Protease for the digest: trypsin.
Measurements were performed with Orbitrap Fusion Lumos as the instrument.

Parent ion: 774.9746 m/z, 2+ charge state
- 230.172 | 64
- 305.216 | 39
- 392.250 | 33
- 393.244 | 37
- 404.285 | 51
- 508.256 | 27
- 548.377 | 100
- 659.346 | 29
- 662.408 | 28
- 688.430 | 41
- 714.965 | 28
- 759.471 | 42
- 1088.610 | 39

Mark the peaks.
548.377: y2
662.408: y3
404.285: b1
688.430: b5
759.471: b6
305.216: intact tag

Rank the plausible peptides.
(tmtpro)-VGGVAAQNPK(tmtpro)
Estimated probability: 99%
Next best: none found